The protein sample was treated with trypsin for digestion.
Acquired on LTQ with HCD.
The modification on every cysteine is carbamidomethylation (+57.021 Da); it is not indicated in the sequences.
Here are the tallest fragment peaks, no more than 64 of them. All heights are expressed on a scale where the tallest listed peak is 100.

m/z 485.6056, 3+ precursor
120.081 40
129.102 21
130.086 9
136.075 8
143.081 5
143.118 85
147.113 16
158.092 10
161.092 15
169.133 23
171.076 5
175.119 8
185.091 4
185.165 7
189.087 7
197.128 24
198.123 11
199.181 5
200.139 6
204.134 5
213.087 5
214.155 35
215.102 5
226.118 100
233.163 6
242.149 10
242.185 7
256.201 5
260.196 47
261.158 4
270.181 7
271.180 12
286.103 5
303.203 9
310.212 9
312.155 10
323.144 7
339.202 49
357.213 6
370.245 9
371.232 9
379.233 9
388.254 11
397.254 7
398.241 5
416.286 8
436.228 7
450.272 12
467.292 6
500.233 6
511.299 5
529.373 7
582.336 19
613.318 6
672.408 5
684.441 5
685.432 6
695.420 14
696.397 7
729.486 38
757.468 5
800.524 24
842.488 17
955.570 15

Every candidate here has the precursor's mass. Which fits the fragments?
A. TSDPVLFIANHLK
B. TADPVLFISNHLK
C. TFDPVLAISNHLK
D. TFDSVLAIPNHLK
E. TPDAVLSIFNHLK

Answer: A (TSDPVLFIANHLK).

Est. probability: 99%
What each peak is: {"y1": 147.113, "y2": 260.196, "y3": 397.254, "y4": 511.299, "y5": 582.336, "y6": 695.420, "y7": 842.488, "y8": 955.570, "b2": 189.087, "b5": 500.233, "b6": 613.318, "y1-H2O": 129.102, "y1-NH3": 130.086, "y2-H2O": 242.185, "b2-H2O": 171.076, "b3-H2O": 286.103, "a2": 161.092, "internal PVL": 310.212, "internal DPV": 312.155, "internal ANH": 323.144, "internal IANH": 436.228, "immonium F": 120.081}